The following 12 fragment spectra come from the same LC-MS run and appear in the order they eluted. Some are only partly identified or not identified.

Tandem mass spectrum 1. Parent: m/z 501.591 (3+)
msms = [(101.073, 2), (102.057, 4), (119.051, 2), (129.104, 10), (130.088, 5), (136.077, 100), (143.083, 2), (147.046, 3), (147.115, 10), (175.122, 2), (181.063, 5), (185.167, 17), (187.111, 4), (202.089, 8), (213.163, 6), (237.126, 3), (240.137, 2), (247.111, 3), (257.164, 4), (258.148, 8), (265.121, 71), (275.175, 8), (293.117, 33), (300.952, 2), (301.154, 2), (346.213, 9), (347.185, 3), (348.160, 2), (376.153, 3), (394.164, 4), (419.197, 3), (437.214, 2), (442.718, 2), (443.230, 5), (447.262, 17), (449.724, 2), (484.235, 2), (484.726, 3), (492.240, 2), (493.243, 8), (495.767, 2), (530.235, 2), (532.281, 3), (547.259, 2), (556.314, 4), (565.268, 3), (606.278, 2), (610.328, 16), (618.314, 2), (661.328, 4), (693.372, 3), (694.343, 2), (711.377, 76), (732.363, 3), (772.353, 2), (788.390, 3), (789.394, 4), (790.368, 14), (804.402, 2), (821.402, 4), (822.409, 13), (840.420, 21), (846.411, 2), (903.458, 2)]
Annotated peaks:
- 147.115: y1 +K
- 618.314: y5
- 732.363: y6 +N
- 846.411: y7 +N
- 443.230: b4
- 556.314: b5 +I
- 129.104: y1-18
- 130.088: y1-17
- 258.148: y2-18
- 301.154: y5-17^2+
- 492.240: b9-17^2+
- 102.057: immonium E
First choice: KNEAITNNDNIEK
Confidence in the match: probable, 90%
Elemental formula: C61H103N19O25 | From protein: Transcription termination/antitermination protein NusG (nusG, A0A9Q3XSH6) | Position in protein: 12-24 | Measured neutral mass: 1501.751 Da | Cleavage: one end was not made by the enzyme | Order not shown by the fragments: K1-A4, D9-E12

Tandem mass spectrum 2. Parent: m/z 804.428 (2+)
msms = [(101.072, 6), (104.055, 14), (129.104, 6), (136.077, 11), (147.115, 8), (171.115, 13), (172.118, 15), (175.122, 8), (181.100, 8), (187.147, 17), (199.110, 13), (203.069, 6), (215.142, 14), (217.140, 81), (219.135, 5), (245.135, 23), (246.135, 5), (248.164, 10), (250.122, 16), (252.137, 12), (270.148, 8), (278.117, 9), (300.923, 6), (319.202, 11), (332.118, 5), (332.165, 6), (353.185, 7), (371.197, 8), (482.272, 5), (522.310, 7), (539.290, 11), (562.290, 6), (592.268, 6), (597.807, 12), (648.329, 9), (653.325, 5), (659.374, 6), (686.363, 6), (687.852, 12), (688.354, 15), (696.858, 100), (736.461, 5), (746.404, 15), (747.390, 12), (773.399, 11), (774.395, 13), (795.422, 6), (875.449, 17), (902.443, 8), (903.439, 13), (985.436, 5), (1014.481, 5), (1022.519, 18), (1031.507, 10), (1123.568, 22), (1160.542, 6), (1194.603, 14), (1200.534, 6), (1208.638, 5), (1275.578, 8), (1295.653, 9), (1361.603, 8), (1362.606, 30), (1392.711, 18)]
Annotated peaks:
- 175.122: y1 +R
- 522.310: y4 +YIA
- 659.374: y5 +H
- 746.404: y6 +S
- 875.449: y7 +E
- 1022.519: y8 +F
- 1123.568: y9 +T
- 562.290: y9^2+
- 1194.603: y10 +A
- 597.807: y10^2+
- 1295.653: y11 +T
- 648.329: y11^2+
- 1392.711: y12 +P
- 696.858: y12^2+
- 747.390: y13^2+ +T
- 215.142: b2 +LT
- 687.852: y12-18^2+
- 187.147: a2
- 252.137: PTA-18 internal
- 270.148: PTA internal
- 371.197: TPTA internal
- 136.077: immonium Y
- 688.354: y12-18^2+ isotope
First choice: LTPTATFESHYIAR isolated at M+1
Confidence in the match: confident, 99%
Elemental formula: C73H111N19O22 | Measured neutral mass: 1606.841 Da (M+1 peak) | Order not shown by the fragments: Y11-A13

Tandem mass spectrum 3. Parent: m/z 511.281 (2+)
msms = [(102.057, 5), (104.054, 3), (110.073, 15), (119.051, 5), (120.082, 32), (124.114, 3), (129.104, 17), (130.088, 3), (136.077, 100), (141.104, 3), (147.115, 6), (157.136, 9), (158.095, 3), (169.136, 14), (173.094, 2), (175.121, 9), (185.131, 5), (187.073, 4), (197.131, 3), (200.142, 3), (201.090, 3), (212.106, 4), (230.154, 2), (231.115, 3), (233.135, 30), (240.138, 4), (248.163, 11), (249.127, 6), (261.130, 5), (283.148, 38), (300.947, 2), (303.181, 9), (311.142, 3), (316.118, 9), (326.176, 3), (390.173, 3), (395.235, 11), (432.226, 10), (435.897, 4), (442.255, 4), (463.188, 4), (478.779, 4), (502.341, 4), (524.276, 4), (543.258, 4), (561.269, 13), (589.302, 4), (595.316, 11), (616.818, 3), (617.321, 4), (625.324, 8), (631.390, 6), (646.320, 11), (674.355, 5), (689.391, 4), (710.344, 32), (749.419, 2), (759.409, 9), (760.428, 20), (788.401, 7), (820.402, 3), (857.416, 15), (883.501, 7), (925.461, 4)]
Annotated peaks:
- 175.121: y1 +R
- 502.341: y4 +TLL
- 631.390: y5 +E
- 760.428: y6 +E
- 261.130: b2 +M[Oxidation]I
- 390.173: b3 +E
- 158.095: y1-17
- 197.131: b2-64
- 326.176: b3-64
- 233.135: a2
- 478.779: prec-64^2+
- 102.057: immonium E
- 104.054: immonium M
First choice: M[Oxidation]IEETLLR isolated at M+1
Confidence in the match: possible, 50%
Alternative assignments: other, possible, 50%
Measured neutral mass: 1020.547 Da (M+1 peak)

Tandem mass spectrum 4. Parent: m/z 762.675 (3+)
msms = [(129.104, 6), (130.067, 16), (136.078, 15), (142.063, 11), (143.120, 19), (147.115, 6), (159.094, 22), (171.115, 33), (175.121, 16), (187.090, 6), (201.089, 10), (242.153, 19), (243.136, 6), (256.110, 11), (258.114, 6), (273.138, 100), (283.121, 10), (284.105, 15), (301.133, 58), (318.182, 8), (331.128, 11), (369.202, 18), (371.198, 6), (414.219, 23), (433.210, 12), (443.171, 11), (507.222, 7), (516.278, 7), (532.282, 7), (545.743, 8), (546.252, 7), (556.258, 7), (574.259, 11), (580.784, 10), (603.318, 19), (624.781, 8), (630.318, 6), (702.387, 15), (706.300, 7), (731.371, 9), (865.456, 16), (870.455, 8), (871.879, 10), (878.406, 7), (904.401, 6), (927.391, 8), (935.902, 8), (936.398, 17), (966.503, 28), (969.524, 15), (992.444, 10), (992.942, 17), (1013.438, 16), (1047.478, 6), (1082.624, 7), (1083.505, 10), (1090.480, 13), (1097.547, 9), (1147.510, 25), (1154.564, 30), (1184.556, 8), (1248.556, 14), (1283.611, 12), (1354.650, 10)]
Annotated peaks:
- 175.121: y1 +R
- 369.202: y3 +GH
- 516.278: y4 +F
- 630.318: y5 +N
- 731.371: y6 +T
- 878.406: y7 +M[Oxidation]
- 1090.480: y9 +PD
- 545.743: y9^2+
- 1147.510: y10 +G
- 574.259: y10^2+
- 1248.556: y11 +T
- 624.781: y11^2+
- 935.902: y16^2+
- 992.444: y17^2+ +I
- 301.133: b2 +NW
- 414.219: b3 +I
- 1083.505: y10-64
- 1184.556: y11-64
- 927.391: y16-17^2+
- 283.121: b2-18
- 284.105: b2-17
- 273.138: a2
- 243.136: IE internal
- 331.128: SDQ internal
- 136.078: immonium Y
- 159.094: immonium W
- 936.398: y16^2+ isotope
- 992.942: y17^2+ isotope
First choice: NWIESDQYTGPDM[Oxidation]TNFGHR isolated at M+2
Confidence in the match: confident, 98%
Elemental formula: C98H138N28O34S | Measured neutral mass: 2285.003 Da (M+2 peak) | Order not shown by the fragments: N1-W2, E4-Y8, P11-D12, G17-H18

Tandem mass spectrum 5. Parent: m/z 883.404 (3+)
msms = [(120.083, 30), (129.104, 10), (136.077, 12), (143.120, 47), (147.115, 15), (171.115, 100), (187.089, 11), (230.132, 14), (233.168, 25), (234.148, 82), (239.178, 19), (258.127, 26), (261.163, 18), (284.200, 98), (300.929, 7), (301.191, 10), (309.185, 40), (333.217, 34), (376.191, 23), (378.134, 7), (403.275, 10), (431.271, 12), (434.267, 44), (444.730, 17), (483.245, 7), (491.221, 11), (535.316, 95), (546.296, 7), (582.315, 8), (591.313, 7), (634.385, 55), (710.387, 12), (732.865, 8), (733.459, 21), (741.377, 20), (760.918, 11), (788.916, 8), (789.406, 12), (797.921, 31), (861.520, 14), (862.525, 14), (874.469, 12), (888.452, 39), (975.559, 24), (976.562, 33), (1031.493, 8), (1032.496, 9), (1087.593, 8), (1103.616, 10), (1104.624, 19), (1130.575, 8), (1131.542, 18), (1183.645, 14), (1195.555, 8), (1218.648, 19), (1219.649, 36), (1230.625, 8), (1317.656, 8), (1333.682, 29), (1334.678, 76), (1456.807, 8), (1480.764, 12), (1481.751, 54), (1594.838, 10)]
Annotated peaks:
- 591.313: y5
- 888.452: y8 +PAE
- 444.730: y8^2+
- 258.127: b2 +AW
- 230.132: a2
- 136.077: immonium Y
First choice: AWEAEDGYHYSVYSTPAESLTDR isolated at M+1
Confidence in the match: unlikely, 25%
Alternative assignments: other, likely, 75%
Measured neutral mass: 2647.190 Da (M+1 peak)

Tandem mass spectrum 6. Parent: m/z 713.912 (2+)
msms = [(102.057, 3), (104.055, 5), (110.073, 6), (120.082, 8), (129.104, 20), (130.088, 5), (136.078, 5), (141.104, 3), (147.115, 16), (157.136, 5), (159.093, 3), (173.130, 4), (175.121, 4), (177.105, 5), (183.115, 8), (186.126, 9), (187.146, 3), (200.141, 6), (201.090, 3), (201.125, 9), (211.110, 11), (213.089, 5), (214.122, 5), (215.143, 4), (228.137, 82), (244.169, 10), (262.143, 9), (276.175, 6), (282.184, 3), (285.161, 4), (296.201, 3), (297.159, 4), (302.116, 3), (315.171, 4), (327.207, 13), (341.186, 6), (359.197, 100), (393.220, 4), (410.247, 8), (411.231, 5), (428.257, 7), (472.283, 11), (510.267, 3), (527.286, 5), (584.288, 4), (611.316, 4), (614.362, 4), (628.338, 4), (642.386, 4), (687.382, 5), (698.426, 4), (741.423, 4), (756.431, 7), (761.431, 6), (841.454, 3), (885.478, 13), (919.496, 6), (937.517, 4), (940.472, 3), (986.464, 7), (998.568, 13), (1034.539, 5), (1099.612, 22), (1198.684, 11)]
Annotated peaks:
- 147.115: y1 +K
- 262.143: y2 +D
- 359.197: y3 +P
- 472.283: y4 +I
- 642.386: y6 +GL
- 756.431: y7 +N
- 885.478: y8 +E
- 998.568: y9 +L
- 1099.612: y10 +T
- 1198.684: y11 +V
- 228.137: b2 +IN
- 327.207: b3 +V
- 428.257: b4 +T
- 841.454: b8
- 129.104: y1-18
- 130.088: y1-17
- 341.186: y3-18
- 211.110: b2-17
- 410.247: b4-18
- 411.231: b4-17
- 937.517: b9-17
- 200.141: a2
- 173.130: VT-28 internal
- 183.115: VT-18 internal
- 186.126: NV-28 internal
- 187.146: TL-28 internal
- 201.125: VT internal
- 213.089: PD internal
- 214.122: NV internal
- 215.143: TL internal
- 285.161: NGL internal
- 297.159: NVT-18 internal
- 315.171: NVT internal
- 102.057: immonium E
First choice: INVTLENGLIPDK isolated at M+1
Confidence in the match: confident, 99%
Elemental formula: C63H108N16O21 | Measured neutral mass: 1425.809 Da (M+1 peak) | Order not shown by the fragments: I1-N2

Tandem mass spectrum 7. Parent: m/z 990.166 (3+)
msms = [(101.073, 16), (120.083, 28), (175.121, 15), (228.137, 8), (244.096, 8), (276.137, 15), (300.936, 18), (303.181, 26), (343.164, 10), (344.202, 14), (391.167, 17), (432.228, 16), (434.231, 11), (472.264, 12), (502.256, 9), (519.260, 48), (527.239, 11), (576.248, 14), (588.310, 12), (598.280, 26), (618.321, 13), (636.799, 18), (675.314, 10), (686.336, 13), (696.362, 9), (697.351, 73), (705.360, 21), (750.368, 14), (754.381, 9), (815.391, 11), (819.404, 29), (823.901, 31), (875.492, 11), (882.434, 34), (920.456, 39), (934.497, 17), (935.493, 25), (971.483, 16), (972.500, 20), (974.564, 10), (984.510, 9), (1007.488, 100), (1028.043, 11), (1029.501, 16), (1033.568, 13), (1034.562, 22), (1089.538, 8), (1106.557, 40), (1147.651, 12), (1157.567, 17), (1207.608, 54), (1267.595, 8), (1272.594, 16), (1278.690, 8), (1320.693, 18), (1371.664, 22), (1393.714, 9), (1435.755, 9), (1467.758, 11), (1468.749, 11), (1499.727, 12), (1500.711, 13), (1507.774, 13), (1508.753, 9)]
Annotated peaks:
- 175.121: y1 +R
- 303.181: y2 +Q
- 432.228: y3 +E
- 519.260: y4 +S
- 705.360: y6 +SV
- 819.404: y7 +N
- 920.456: y8 +T
- 1007.488: y9 +S
- 1106.557: y10 +V
- 1207.608: y11 +T
- 1320.693: y12 +L
- 1467.758: y13 +F
- 527.239: b4
- 598.280: b5 +A
- 697.351: b6 +V
- 754.381: b7 +G
- 882.434: b8 +Q
- 1029.501: b9 +F
- 1157.567: b10 +Q
- 1272.594: b11 +D
- 636.799: b11^2+
- 1371.664: b12 +V
- 686.336: b12^2+
- 1499.727: b13 +Q
- 750.368: b13^2+
- 823.901: b14^2+ +F
- 1089.538: y10-17
- 815.391: b14-17^2+
- 228.137: VQ internal
- 244.096: QD internal
- 276.137: QF internal
- 343.164: QDV internal
- 391.167: FQD internal
- 101.073: immonium Q
- 120.083: immonium F
- 1468.749: y13 isotope
First choice: HFNQAVGQFQDVQFLTVSTNSVSEQR isolated at M+2
Confidence in the match: confident, 99%
Elemental formula: C129H196N38O43 | Measured neutral mass: 2967.476 Da (M+2 peak) | Order not shown by the fragments: H1-Q4, S21-V22

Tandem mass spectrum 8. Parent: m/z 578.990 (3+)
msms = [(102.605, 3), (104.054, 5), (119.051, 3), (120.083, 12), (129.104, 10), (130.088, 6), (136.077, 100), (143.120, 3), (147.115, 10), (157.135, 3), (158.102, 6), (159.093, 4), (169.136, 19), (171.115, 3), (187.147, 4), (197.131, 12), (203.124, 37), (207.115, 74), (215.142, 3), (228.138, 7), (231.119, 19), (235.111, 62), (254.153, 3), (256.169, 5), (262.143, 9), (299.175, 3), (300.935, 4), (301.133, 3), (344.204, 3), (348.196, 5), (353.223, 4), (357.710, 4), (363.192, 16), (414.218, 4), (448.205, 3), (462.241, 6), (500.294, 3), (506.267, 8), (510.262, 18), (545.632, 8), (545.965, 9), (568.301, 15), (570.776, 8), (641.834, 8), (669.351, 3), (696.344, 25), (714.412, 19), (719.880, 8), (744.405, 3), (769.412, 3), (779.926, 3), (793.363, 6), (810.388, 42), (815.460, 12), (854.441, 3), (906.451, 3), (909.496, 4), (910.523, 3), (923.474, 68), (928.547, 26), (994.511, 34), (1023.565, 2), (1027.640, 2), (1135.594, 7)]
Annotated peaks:
- 147.115: y1 +K
- 262.143: y2 +D
- 506.267: y4 +PF
- 909.496: y8
- 1135.594: y10 +PE
- 568.301: y10^2+
- 641.834: y11^2+ +F
- 719.880: y13^2+ +GV
- 769.412: y14^2+ +V
- 545.632: y15^3+ +P
- 197.131: b2 +VP
- 353.223: b4 +VG
- 129.104: y1-18
- 130.088: y1-17
- 169.136: a2
- 120.083: immonium F
- 545.965: y15^3+ isotope
First choice: VPVGVFPEGAFKPFDK isolated at M+1
Confidence in the match: confident, 98%
Elemental formula: C85H124N18O21 | From protein: Uncharacterized protein (KIJ12_01765, A0A9Q3SX94) | Position in protein: 168-183 | Measured neutral mass: 1733.948 Da (M+1 peak) | Order not shown by the fragments: P7-E8, G9-K12, P13-F14

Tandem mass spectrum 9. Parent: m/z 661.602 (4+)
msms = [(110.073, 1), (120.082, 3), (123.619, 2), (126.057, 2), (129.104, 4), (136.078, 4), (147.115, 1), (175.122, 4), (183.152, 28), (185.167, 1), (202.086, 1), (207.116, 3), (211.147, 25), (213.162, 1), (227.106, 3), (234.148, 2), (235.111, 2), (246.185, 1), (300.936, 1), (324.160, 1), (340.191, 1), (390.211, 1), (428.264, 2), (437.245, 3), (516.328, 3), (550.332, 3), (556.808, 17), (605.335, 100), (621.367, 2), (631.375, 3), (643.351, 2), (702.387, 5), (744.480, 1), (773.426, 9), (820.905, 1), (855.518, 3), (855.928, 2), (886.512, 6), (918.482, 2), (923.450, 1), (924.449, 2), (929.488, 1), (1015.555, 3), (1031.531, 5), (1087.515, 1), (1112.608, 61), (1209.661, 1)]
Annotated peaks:
- 147.115: y1 +K
- 234.148: y2 +S
- 643.351: y5 +YFV
- 1031.531: y8 +PYQ
- 855.928: y14^2+
- 744.480: b6
- 129.104: y1-18
- 110.073: immonium H
- 120.082: immonium F
- 136.078: immonium Y
First choice: LKEFLLSTAEDNHIPYQYFVSK isolated at M+1
Confidence in the match: probable, 85%
Alternative assignments: other, unlikely, 15%
Elemental formula: C124H184N28O36 | Measured neutral mass: 2642.379 Da (M+1 peak) | Order not shown by the fragments: L1-L6, S7-T8, A9-I14, P15-Q17, Y18-V20

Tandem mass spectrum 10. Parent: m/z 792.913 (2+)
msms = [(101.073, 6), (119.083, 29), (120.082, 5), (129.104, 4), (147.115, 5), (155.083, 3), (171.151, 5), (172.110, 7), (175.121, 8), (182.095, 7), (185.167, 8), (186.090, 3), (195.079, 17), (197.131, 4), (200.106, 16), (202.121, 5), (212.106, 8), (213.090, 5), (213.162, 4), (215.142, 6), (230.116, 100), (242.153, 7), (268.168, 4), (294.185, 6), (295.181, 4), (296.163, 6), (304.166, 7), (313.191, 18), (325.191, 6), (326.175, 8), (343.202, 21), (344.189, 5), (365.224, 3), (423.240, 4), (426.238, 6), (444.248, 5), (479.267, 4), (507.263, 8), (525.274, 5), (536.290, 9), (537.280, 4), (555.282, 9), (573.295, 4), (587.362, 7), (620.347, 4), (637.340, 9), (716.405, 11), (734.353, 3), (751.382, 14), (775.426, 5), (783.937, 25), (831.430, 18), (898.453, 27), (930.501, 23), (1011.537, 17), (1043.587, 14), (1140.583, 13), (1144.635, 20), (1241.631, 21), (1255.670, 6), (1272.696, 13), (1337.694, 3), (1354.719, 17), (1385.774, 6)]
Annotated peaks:
- 147.115: y1 +K
- 294.185: y2 +F
- 365.224: y3 +A
- 479.267: y4 +N
- 536.290: y5 +G
- 637.340: y6 +T
- 751.382: y7 +N
- 898.453: y8 +F
- 1011.537: y9 +I
- 1140.583: y10 +E
- 1241.631: y11 +T
- 1354.719: y12 +L
- 230.116: b2 +TQ
- 343.202: b3 +L
- 444.248: b4 +T
- 573.295: b5 +E
- 129.104: y1-18
- 734.353: y7-17
- 1337.694: y12-17
- 212.106: b2-18
- 213.090: b2-17
- 325.191: b3-18
- 326.175: b3-17
- 426.238: b4-18
- 555.282: b5-18
- 202.121: a2
- 186.090: NA internal
- 197.131: LT-18 internal
- 215.142: LT internal
- 242.153: QL internal
- 344.189: LTE internal
- 101.073: immonium Q
- 120.082: immonium F
First choice: TQLTEIFNTGNAFK isolated at M+1
Confidence in the match: probable, 90%
Elemental formula: C71H110N18O23 | From protein: D-alanine--D-alanyl carrier protein ligase (dltA, A0ABP2B4D5) | Position in protein: 124-137 | Measured neutral mass: 1583.811 Da (M+1 peak) | Order not shown by the fragments: T1-Q2

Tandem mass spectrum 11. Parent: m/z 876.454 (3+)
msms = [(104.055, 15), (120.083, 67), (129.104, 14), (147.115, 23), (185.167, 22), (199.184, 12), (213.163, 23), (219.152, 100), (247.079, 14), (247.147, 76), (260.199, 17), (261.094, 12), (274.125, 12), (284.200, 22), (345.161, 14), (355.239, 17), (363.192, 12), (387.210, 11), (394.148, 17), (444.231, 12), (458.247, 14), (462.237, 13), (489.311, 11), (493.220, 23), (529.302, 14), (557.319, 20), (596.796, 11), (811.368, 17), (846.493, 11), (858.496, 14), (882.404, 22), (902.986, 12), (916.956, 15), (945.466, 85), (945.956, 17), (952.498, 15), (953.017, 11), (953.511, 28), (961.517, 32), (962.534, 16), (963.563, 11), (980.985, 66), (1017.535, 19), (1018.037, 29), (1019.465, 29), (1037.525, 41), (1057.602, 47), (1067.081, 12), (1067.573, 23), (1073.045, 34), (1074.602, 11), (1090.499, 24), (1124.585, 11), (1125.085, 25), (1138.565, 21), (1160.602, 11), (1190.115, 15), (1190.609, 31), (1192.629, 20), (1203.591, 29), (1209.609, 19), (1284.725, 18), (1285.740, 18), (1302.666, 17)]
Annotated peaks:
- 147.115: y1 +K
- 260.199: y2 +L
- 489.311: y5 +ASA
- 1057.602: y10
- 529.302: y10^2+
- 1284.725: y12 +NL
- 953.017: y17^2+
- 1017.535: y18^2+ +E
- 1067.081: y19^2+ +V
- 1124.585: y20^2+ +D
- 1190.115: y21^2+ +M
- 247.147: b2 +VF
- 493.220: b4 +MD
- 129.104: y1-18
- 219.152: a2
- 394.148: FMD internal
- 104.055: immonium M
- 120.083: immonium F
- 953.511: y17^2+ isotope
- 1018.037: y18^2+ isotope
- 1125.085: y20^2+ isotope
- 1190.609: y21^2+ isotope
First choice: VFMDVETYEQVNLPDDKIASALK isolated at M+2
Confidence in the match: probable, 90%
Elemental formula: C117H185N27O39S | Measured neutral mass: 2626.340 Da (M+2 peak) | Order not shown by the fragments: V1-F2, T7-V11, N12-L13, P14-I18, A19-A21

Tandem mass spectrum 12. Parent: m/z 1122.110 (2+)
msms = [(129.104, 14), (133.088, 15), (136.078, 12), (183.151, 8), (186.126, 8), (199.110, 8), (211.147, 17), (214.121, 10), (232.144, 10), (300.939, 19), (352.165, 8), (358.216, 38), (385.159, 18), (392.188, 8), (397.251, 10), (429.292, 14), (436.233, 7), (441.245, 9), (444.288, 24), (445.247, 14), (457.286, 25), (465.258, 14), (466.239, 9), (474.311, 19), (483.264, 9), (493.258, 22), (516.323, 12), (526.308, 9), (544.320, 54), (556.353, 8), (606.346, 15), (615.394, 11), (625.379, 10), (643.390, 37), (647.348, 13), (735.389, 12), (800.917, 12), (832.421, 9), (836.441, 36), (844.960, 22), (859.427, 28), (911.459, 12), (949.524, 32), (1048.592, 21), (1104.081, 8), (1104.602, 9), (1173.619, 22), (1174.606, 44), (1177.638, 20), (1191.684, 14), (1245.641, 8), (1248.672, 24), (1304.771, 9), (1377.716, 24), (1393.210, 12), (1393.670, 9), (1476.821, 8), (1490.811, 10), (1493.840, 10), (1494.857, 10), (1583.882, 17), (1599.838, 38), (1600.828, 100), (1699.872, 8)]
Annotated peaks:
- 474.311: y4
- 1174.606: y11
- 1600.828: y15
- 800.917: y15^2+
- 397.251: b4
- 544.320: b5 +F
- 643.390: b6 +V
- 358.216: y3-17
- 457.286: y4-17
- 526.308: b5-18
- 625.379: b6-18
- 516.323: a5
- 615.394: a6
First choice: VSPLFVPESIPNMVSGN[Deamidated]VSLR
Confidence in the match: possible, 55%
Alternative assignments: VSPLFVPESIPN[Deamidated]MVSGNVSLR, unlikely, 20%; other, unlikely, 25%
Too few site-determining ions to place the modification firmly.
Measured neutral mass: 2242.205 Da

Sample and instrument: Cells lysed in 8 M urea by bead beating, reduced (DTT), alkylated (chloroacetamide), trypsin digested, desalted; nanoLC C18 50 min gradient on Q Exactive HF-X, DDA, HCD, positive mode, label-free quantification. Digestion: trypsin. Mass spectrometer: Q Exactive HF-X. Fragmentation method: HCD.